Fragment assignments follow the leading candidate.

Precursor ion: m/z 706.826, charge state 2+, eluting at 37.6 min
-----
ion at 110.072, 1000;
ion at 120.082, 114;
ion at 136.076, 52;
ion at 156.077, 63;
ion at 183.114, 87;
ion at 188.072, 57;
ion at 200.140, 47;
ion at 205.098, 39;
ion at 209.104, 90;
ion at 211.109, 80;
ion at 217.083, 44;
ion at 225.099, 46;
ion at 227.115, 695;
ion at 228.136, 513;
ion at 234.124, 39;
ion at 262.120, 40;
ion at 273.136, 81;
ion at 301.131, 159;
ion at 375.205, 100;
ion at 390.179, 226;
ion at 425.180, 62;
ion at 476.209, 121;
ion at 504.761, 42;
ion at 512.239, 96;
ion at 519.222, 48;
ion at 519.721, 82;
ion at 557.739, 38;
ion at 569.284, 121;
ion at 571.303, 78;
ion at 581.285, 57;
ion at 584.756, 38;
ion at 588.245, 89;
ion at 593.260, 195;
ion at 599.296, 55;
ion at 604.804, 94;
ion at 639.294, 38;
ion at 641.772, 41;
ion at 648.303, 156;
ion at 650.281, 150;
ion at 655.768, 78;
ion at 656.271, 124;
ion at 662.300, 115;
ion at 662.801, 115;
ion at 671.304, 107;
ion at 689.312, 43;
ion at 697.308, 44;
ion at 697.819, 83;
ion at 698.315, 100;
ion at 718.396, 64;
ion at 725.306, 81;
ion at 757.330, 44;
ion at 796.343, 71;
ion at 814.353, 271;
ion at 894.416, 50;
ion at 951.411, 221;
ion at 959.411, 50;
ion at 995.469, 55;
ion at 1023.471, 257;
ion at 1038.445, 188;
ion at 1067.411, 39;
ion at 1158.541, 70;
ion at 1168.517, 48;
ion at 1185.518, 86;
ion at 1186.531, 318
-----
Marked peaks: 227.115 (y_2+ +HA), 390.179 (y_3+ +Y), 519.222 (y_4+ +E), 757.330 (y_6+ +TH), 814.353 (y_7+ +G), 951.411 (y_8+ +H), 476.209 (y_8++), 1038.445 (y_9+ +S), 519.721 (y_9++), 1185.518 (y_10+ +F), 593.260 (y_10++), 650.281 (y_11++ +N), 228.136 (b_2+ +LN), 375.205 (b_3+ +F), 599.296 (b_5+ +SH), 1023.471 (b_9+), 512.239 (b_9++), 1186.531 (b_10+ +Y), 662.300 (b_11++ +H), 209.104 (y_2-H2O+), 796.343 (y_7-H2O+), 641.772 (y_11-NH3++), 211.109 (b_2-NH3+), 581.285 (b_5-H2O+), 639.294 (b_6-NH3+), 1168.517 (b_10-H2O+), 200.140 (a_2+), 571.303 (a_5+), 995.469 (a_9+), 1158.541 (a_10+), 697.819 (parent-H2O++), 698.315 (parent-NH3++), 225.099 (int SH), 234.124 (int NF-CO), 262.120 (int NF), 273.136 (int YH-CO), 301.131 (int YH), 425.180 (int GTHE), 110.072 (immonium H), 120.082 (immonium F), 136.076 (immonium Y), 662.801 (b_11++ M+1)
Likeliest peptide: LNFSHGTHEYHA
Probability: 0.99
Also possible: none found
Mods: none | Share of listed intensity explained: 80% | From protein: Pyruvate kinase PKM (PKM, P14618) | Protein positions: 74-85 | Observed mass: 1411.637 Da

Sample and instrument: organism=Homo sapiens. Recorded for this sample: material: saliva; clinical group: healthy; fraction: 1. The method of fragmentation was HCD.